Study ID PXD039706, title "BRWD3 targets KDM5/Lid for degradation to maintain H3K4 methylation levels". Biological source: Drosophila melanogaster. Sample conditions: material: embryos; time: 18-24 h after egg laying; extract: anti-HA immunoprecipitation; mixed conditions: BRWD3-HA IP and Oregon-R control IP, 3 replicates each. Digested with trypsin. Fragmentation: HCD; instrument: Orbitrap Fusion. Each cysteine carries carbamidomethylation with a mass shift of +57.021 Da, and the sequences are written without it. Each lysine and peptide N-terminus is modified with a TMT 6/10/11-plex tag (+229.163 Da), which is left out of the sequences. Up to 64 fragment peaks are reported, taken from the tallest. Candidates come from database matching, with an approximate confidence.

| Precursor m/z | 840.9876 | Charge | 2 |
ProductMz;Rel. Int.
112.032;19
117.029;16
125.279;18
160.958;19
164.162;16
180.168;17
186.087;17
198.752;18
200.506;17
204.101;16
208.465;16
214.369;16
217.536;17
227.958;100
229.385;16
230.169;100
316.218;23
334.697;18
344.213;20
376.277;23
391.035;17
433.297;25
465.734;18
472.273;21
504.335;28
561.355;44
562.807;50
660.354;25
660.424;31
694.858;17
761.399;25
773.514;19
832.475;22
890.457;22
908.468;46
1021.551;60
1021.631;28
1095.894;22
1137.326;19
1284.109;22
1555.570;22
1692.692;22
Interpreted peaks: {"intact tag": 230.169, "b7": 1021.551, "b6": 908.468, "y4": 561.355, "y5": 660.424, "y3": 504.335, "y8": 1021.631, "b5": 761.399, "y2": 433.297, "b4": 660.354, "y1": 376.277, "a1": 316.218, "parent-NH3++": 832.475, "b6-H2O": 890.457, "b2": 472.273, "b1": 344.213, "y6": 773.514, "GAG internal": 186.087}
Shortlist:
1) NQSTTFIVGAGK (prob. 99%)
Molecular formula: C69[13C]8H127N17[15N]2O22 | Calculated monoisotopic mass: 1679.9612 Da | Mass error: -0.3 ppm | Intensity explained: 51% | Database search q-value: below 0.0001 | From protein: Peroxisomal multifunctional enzyme type 2 (Mfe2, Q9VXJ0) | Residues: 442-453 | Precursor neutral mass: 1679.961 Da | Residues the ladder does not order: S3-T4